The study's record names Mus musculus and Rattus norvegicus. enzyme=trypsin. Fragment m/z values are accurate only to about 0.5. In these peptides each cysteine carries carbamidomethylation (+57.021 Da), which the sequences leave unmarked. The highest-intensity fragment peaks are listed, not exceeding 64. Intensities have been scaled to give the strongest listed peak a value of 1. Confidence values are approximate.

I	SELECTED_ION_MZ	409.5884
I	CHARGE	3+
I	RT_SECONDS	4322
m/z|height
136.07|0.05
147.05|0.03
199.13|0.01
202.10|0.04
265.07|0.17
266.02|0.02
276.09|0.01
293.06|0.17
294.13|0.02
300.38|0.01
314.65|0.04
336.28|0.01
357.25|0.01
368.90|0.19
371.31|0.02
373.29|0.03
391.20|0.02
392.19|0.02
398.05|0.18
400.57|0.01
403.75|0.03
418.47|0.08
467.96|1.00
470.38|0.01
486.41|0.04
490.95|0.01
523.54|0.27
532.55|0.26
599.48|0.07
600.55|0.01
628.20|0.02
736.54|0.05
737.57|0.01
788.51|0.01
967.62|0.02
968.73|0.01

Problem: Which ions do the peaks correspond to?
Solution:
467.96 → y_8 2+
523.54 → y_9-H2O 2+
532.55 → y_9 2+
368.90 → y_6 2+
265.07 → a_2
293.06 → b_2
418.47 → y_7 2+
599.48 → y_5
736.54 → y_6
486.41 → y_4
314.65 → b_5 2+
373.29 → y_3
147.05 → y_1
403.75 → p-H2O 3+
628.20 → b_5
392.19 → b_3
371.31 → b_6 2+
967.62 → b_8
600.55 → y_5 13C
737.57 → y_6 13C
968.73 → b_8 13C

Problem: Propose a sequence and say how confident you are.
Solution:
1) YEVVHLLLLK 0.99

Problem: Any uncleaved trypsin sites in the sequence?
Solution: Count: 0.

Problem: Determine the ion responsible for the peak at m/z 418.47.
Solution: Peak at m/z 418.47, assigned y_7 2+: the last 7 residues (VHLLLLK), charge 2+.

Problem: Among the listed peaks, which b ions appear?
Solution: b2, b3, b5, b6 and b8.